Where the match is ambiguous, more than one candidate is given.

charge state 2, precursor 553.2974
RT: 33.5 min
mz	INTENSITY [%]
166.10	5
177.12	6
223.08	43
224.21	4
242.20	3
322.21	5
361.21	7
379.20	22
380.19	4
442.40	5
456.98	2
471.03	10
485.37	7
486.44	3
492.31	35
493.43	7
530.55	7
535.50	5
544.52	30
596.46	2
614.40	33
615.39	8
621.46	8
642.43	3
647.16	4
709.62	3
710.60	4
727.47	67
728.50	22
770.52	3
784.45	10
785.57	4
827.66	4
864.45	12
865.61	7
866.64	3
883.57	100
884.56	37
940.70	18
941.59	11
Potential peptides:
- LKNEEIGVGF (0.99)
Modifications: none
Precursor error: -1.2 ppm
Observed mass: 1104.580 Da
Cleavage: one end was not made by the enzyme
Peak assignments: y1 = 166.10; y2 = 223.08; y3 = 322.21; y4 = 379.20; y5 = 492.31; y6 = 621.46; y8 = 864.45; b2 = 242.20; b4 = 485.37; b5 = 614.40; b6 = 727.47; b7 = 784.45; b8 = 883.57; b9 = 940.70; b9++ = 471.03; y4-H2O = 361.21; b5-H2O = 596.46; p-H2O++ = 544.52; y4 iso1 = 380.19; b4 iso1 = 486.44; y5 iso1 = 493.43; b5 iso1 = 615.39; b6 iso1 = 728.50; b7 iso1 = 785.57; b8 iso1 = 884.56; b9 iso1 = 941.59

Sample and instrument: Taxonomy: Bacillus subtilis subsp. subtilis str. 168. Sample details: strain: 168 trp+; material: cells (intracellular proteins); extract: Arg-C digest; method: LTQ Orbitrap Elite, CID. MS2 fragmentation method: CID. Fragment masses are of low resolution, good to about 0.5 m/z.